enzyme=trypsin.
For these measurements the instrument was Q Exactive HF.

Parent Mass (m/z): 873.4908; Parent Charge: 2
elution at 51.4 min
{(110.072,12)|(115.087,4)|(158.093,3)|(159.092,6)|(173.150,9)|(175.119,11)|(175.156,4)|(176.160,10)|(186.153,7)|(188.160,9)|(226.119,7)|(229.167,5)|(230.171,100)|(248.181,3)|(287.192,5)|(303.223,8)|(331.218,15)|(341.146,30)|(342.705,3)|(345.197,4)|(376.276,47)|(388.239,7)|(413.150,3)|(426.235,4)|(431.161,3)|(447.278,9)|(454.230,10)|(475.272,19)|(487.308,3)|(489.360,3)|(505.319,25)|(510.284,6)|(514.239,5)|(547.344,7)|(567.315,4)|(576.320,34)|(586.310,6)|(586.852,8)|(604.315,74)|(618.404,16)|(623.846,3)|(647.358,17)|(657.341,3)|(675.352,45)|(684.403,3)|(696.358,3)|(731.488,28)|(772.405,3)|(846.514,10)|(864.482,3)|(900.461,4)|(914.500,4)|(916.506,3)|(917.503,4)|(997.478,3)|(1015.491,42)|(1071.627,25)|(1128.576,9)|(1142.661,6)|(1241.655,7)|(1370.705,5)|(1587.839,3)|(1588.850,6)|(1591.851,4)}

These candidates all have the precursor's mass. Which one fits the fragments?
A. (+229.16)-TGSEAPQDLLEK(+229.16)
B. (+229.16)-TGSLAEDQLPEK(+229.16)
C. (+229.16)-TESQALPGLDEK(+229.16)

(+229.16)-TGSEAPQDLLEK(+229.16), candidate A. Matches (b and y ions) = 18 for A, 7 for B and 7 for C.

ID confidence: very high
Ion assignments:
- intact tag, 230.171
- b4, 604.315
- y1, 376.276
- b5, 675.352
- b8, 1015.491
- a4, 576.320
- internal PQD, 341.146
- y4, 731.488
- y7, 1071.627
- y2, 505.319
- b3, 475.272
- a5, 647.358
- y3, 618.404
- b1, 331.218
- internal PQDL, 454.230
- y5, 846.514
- a3, 447.278
- b9, 1128.576
- a1, 303.223
- b2, 388.239
- internal PQ, 226.119
- b10, 1241.655
- y8, 1142.661
- b4-H2O, 586.310
- b11, 1370.705
- b7, 900.461
- internal PQDLL, 567.315
- b6, 772.405
- y2-H2O, 487.308
- b8-H2O, 997.478
- b5-H2O, 657.341
- internal PQDLLE, 696.358
- p-H2O(2+), 864.482